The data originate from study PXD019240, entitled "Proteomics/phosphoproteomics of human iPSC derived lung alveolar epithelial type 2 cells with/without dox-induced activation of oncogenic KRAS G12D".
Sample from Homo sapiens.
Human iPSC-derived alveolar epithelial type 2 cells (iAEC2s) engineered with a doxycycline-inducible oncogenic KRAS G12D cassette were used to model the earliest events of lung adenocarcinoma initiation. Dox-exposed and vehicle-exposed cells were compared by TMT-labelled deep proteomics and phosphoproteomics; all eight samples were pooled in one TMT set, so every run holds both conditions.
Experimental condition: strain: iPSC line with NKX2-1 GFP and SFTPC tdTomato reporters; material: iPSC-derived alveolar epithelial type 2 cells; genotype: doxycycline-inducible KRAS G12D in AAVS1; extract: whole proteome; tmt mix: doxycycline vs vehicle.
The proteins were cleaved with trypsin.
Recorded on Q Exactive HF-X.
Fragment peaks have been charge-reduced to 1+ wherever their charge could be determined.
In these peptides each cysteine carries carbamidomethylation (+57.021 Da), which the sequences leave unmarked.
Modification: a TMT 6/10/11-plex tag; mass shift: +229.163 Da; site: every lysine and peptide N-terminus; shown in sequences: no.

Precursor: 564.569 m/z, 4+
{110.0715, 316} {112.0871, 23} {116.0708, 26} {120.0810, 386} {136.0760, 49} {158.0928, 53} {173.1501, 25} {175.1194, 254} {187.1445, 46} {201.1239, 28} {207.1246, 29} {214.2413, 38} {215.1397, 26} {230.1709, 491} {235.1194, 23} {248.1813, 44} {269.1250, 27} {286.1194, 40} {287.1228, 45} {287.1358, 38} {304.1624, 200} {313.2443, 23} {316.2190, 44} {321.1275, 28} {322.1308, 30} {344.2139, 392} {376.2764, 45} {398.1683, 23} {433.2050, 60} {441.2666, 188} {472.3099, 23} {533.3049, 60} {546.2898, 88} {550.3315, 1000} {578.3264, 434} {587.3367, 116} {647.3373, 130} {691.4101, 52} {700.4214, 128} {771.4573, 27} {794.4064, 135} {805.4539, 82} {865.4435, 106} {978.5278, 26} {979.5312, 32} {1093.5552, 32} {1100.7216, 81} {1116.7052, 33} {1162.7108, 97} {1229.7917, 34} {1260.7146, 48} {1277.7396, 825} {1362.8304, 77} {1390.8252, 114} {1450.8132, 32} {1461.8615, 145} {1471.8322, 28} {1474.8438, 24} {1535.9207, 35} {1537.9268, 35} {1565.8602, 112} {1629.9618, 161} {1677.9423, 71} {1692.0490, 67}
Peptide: NPHLNKDLAFTLEER
Chance of being right: 99%
Modified residues: only the fixed ones
Chemical formula: C95[13C]8H165N25[15N]2O29
Intensity explained: 84%
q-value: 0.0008
From protein: NADP-dependent malic enzyme (ME1, P48163)
Protein positions: 21-35
Species: Homo sapiens
Measured neutral mass: 2254.247 Da
Residues whose order the peaks leave open: none
Assigned peaks: 175.1194 (y1+), 304.1624 (y2+), 433.2050 (y3+), 546.2898 (y4+), 647.3373 (y5+), 794.4064 (y6+), 865.4435 (y7+), 978.5278 (y8+), 1093.5552 (y9+), 1450.8132 (y10+), 1677.9423 (y12+), 344.2139 (b1+), 441.2666 (b2+), 578.3264 (b3+), 691.4101 (b4+), 805.4539 (b5+), 1162.7108 (b6+), 1277.7396 (b7+), 1390.8252 (b8+), 1461.8615 (b9+), 158.0928 (y1-NH3+), 287.1358 (y2-NH3+), 1260.7146 (b7-NH3+), 316.2190 (a1+), 550.3315 (a3+), 1362.8304 (a8+), 187.1445 (internal TL-CO), 207.1246 (internal PH-CO), 215.1397 (internal TL), 235.1194 (internal PH), 472.3099 (internal NK), 587.3367 (internal NKD), 700.4214 (internal LNKD), 110.0715 (imm. H), 112.0871 (imm. R-NH3), 120.0810 (imm. F), 230.1709 (intact tag), 979.5312 (y8+ M+1)